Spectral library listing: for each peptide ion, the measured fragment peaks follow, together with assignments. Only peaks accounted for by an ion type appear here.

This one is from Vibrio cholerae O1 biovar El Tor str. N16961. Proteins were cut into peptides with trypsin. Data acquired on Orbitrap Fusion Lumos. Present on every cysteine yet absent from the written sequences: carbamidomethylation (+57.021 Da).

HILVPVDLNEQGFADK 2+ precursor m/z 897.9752
mz 110.072 intens 58 (Imm-H)
mz 120.081 intens 13 (Imm-F)
mz 129.103 intens 28 (y1-H2O)
mz 130.086 intens 8 (y1-NH3)
mz 147.113 intens 17 (y1)
mz 197.128 intens 7 (int. VP)
mz 199.180 intens 6 (int. IL-CO)
mz 223.156 intens 100 (a2)
mz 227.175 intens 8 (int. IL)
mz 244.093 intens 6 (int. NE)
mz 251.151 intens 72 (b2)
mz 262.141 intens 7 (y2)
mz 312.156 intens 14 (int. PVD)
mz 333.176 intens 7 (y3)
mz 346.224 intens 66 (b3-H2O)
mz 364.235 intens 44 (b3)
mz 435.310 intens 11 (a4)
mz 463.305 intens 20 (b4)
mz 537.271 intens 11 (y5)
mz 648.306 intens 9 (y6-NH3)
mz 665.328 intens 10 (y6)
mz 668.327 intens 10 (int. PVDLNE)
mz 776.358 intens 7 (y7-H2O)
mz 794.372 intens 8 (y7)
mz 908.415 intens 9 (y8)
mz 1021.496 intens 13 (y9)
mz 1136.526 intens 8 (y10)
mz 1315.628 intens 8 (y12-NH3)
mz 1332.649 intens 54 (y12)
mz 1431.708 intens 7 (y13)
mz 1432.703 intens 7 (y13 iso1)
mz 1544.795 intens 14 (y14)
Confidence in the match: 0.99

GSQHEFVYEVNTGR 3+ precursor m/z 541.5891
mz 102.055 intens 18 (Imm-E)
mz 110.072 intens 21 (Imm-H)
mz 120.081 intens 17 (Imm-F)
mz 136.076 intens 100 (Imm-Y)
mz 175.119 intens 30 (y1)
mz 333.188 intens 16 (y3)
mz 430.206 intens 13 (y4-NH3)
mz 447.231 intens 76 (y4)
mz 529.273 intens 12 (y5-NH3)
mz 539.221 intens 21 (b5)
mz 546.301 intens 76 (y5)
mz 657.337 intens 21 (y6-H2O)
mz 675.342 intens 60 (y6)
mz 686.289 intens 40 (b6)
mz 785.358 intens 54 (b7)
mz 838.407 intens 43 (y7)
mz 948.422 intens 16 (b8)
mz 1077.465 intens 17 (b9)
Confidence in the match: 0.99

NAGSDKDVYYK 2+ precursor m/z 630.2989
mz 129.102 intens 52 (y1-H2O)
mz 130.086 intens 27 (y1-NH3)
mz 136.076 intens 51 (Imm-Y)
mz 147.113 intens 51 (y1)
mz 158.092 intens 59 (a2)
mz 169.060 intens 10 (b2-NH3)
mz 186.087 intens 39 (b2)
mz 310.176 intens 50 (y2)
mz 473.240 intens 21 (y3)
mz 537.760 intens 31 (y9^2)
mz 572.305 intens 20 (y4)
mz 573.276 intens 100 (y10^2)
mz 621.786 intens 38 (parent-NH3^2)
mz 687.342 intens 18 (y5)
mz 787.361 intens 18 (b8)
mz 815.434 intens 17 (y6)
mz 950.413 intens 27 (b9)
mz 1074.503 intens 80 (y9)
Confidence in the match: 0.99

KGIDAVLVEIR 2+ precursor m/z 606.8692
mz 175.119 intens 58 (y1)
mz 186.123 intens 12 (b2)
mz 288.203 intens 61 (y2)
mz 299.207 intens 16 (b3)
mz 414.235 intens 18 (b4)
mz 516.322 intens 17 (y4)
mz 584.342 intens 12 (b6)
mz 629.400 intens 42 (y5)
mz 728.457 intens 59 (y6)
mz 799.505 intens 56 (y7)
mz 914.531 intens 71 (y8)
mz 925.545 intens 12 (b9)
mz 1027.621 intens 24 (y9)
mz 1084.637 intens 100 (y10)
Confidence in the match: 0.99

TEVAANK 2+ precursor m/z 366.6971
mz 129.102 intens 47 (y1-H2O)
mz 130.086 intens 10 (y1-NH3)
mz 147.113 intens 30 (y1)
mz 203.103 intens 100 (a2)
mz 231.096 intens 56 (b2)
mz 244.130 intens 16 (y2-NH3)
mz 261.155 intens 45 (y2)
mz 332.194 intens 35 (y3)
mz 403.229 intens 51 (y4)
mz 502.301 intens 55 (y5)
Confidence in the match: 0.99